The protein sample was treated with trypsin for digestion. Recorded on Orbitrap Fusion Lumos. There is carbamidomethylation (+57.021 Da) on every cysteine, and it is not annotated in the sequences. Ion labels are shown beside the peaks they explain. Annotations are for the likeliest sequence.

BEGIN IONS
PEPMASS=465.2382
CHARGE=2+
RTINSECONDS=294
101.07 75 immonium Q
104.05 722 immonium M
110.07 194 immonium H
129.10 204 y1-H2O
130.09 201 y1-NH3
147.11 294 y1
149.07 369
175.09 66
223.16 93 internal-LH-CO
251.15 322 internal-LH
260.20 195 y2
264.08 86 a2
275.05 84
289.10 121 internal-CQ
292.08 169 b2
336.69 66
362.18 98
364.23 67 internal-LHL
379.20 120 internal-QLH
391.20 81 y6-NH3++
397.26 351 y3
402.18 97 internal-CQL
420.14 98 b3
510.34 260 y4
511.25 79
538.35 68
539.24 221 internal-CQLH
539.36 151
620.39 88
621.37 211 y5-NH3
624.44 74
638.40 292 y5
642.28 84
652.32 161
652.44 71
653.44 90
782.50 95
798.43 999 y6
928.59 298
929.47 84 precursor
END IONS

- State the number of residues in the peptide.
  7 residues long.

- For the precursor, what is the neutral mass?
  The m/z less the proton mass (1.00728), all multiplied by 2, is 928.462 Da.

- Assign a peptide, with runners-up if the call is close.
  #1 MCQLHLK, high

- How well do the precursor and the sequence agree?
  Computed m/z 465.2384, giving -0.5 ppm error.